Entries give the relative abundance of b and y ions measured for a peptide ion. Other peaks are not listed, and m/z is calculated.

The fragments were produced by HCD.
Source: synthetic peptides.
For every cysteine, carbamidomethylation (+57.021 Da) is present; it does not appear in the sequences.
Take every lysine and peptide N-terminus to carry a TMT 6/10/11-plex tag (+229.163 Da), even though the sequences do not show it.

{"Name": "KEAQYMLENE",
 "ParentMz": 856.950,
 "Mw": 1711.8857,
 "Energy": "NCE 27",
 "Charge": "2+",
 "mzs": [148.060, 262.103, 391.146, 504.230, 539.818, 587.428, 605.339, 635.271, 661.881, 716.471, 726.402, 783.424, 787.508, 798.334, 915.566, 1078.630, 1209.670, 1322.754, 1451.797],
 "intensities": [20, 140, 40, 30, 340, 30, 759, 10, 659, 40, 999, 480, 30, 20, 90, 80, 110, 90, 50],
 "ann": ["y1", "y2", "y3", "y4", "b5^2", "b1", "b6^2", "y5", "b7^2", "b2", "b8^2", "b9^2", "b3", "y6", "b4", "b5", "b6", "b7", "b8"]}

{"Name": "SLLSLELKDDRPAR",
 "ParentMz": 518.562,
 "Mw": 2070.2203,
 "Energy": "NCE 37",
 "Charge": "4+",
 "mzs": [175.119, 250.159, 307.672, 317.202, 343.209, 365.186, 400.573, 430.286, 499.310, 510.293, 543.370, 547.988, 577.014, 585.682, 600.357, 614.337, 630.402, 633.043, 664.878, 671.939, 721.420, 729.453, 743.486, 764.936, 786.966, 821.478, 872.529, 985.613],
 "intensities": [70, 340, 999, 40, 120, 10, 80, 120, 20, 20, 90, 20, 20, 30, 20, 10, 110, 60, 20, 20, 10, 579, 30, 40, 70, 20, 60, 10],
 "ann": ["y1", "y4^2", "y5^2", "b1", "y3", "y6^2", "y8^3", "b2", "y4", "y11^3", "b3", "y12^3", "b11^3", "y13^3", "y8^2", "y5", "b4", "b13^3", "y9^2", "b8^2", "y10^2", "b9^2", "b5", "y11^2", "b10^2", "y12^2", "b6", "b7"]}

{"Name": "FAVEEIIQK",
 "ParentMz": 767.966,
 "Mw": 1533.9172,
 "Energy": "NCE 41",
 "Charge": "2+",
 "mzs": [376.276, 377.239, 448.276, 504.334, 547.344, 617.418, 676.387, 730.502, 805.429, 859.545, 918.513, 988.588, 1031.597, 1087.656, 1158.693, 1159.656],
 "intensities": [410, 559, 719, 430, 350, 340, 420, 130, 999, 110, 400, 130, 130, 70, 90, 60],
 "ann": ["y1", "b1", "b2", "y2", "b3", "y3", "b4", "y4", "b5", "y5", "b6", "y6", "b7", "y7", "y8", "b8"]}